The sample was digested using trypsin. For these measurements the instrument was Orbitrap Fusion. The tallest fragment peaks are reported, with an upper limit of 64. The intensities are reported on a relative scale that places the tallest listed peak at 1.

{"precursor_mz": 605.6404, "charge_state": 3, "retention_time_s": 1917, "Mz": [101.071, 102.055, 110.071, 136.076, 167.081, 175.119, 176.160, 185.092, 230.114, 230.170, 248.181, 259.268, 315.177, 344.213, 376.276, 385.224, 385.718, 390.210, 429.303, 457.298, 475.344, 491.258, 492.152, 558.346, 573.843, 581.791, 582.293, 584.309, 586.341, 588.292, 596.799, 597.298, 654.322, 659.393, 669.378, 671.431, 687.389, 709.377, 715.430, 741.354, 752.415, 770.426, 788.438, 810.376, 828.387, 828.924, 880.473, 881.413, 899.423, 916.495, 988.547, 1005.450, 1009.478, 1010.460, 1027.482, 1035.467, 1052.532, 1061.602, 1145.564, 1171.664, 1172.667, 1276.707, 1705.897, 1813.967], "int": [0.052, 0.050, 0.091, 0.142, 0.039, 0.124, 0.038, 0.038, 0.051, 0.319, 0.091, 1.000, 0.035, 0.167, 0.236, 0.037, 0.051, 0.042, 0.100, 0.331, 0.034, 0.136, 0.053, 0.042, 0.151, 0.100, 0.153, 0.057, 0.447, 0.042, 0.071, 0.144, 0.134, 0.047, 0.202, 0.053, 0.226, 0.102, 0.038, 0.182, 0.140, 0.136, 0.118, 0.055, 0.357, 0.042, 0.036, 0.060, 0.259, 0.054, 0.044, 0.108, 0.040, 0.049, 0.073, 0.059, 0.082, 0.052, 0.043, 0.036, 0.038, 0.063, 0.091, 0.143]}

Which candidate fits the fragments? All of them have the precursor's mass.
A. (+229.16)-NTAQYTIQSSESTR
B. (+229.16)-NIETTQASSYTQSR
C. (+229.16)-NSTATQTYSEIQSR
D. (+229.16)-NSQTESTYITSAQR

(+229.16)-NIETTQASSYTQSR, listed as B.

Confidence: 99%
Assigned peaks: 175.119: y1, 390.210: y3, 491.258: y4, 654.322: y5, 741.354: y6, 828.387: y7, 899.423: y8, 1027.482: y9, 344.213: b1, 457.298: b2, 586.341: b3, 687.389: b4, 788.438: b5, 916.495: b6, 810.376: y7-H2O, 881.413: y8-H2O, 1009.478: y9-H2O, 1010.460: y9-NH3, 669.378: b4-H2O, 770.426: b5-H2O, 429.303: a2, 558.346: a3, 659.393: a4, 230.114: int TQ, 101.071: imm(Q), 102.055: imm(E), 136.076: imm(Y), 230.170: tag ion